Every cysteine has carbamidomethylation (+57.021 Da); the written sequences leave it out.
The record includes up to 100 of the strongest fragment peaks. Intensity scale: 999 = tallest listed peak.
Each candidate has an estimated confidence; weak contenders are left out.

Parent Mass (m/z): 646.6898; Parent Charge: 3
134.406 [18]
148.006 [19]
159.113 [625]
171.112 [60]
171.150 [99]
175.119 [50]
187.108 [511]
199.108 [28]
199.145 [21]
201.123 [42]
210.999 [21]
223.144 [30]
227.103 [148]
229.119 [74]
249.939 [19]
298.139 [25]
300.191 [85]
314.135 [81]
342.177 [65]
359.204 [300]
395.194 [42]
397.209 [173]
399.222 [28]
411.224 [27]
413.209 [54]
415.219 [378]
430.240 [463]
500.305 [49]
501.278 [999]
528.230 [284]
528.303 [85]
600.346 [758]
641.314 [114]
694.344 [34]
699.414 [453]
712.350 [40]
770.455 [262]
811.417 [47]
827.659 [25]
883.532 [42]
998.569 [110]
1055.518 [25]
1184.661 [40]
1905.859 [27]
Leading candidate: SVLDIPESVDLAVVAAPSR
Estimated probability: 0.99
Mods: none | Molecular formula: C85H144N22O29 | Explained intensity: 95% | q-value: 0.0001 | Protein's organism: Nitrososphaera viennensis | Precursor neutral mass: 1937.048 Da
Peaks accounted for: a2 (159.11), internal-AV (171.11), internal-VV-CO (171.15), y1 (175.12), b2 (187.11), internal-PE-CO (199.11), internal-VV (199.15), internal-LD-CO (201.12), internal-PE (227.10), internal-LD (229.12), b3 (300.19), internal-PES (314.14), y3-NH3 (342.18), y3 (359.20), b4-H2O (397.21), internal-VDLA (399.22), y4-NH3 (413.21), b4 (415.22), y4 (430.24), a5 (500.31), y5 (501.28), internal-PESVD (528.23), b5 (528.30), y6 (600.35), internal-PESVDL (641.31), y7 (699.41), y8 (770.46), y9 (883.53), y10 (998.57), b10 (1055.52), y12 (1184.66)

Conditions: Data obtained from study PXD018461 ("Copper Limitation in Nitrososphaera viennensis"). This sample is of Nitrososphaera viennensis EN76 origin. Recorded for this sample: strain: EN76; material: cells; treatment: copper limitation (TETA chelator); time: 13 days; extract: TRIzol protein extract. The sample was digested using trypsin. The peptides were measured on Q Exactive Plus. Fragment m/z values are singly charged equivalents where a charge could be assigned, and as recorded otherwise.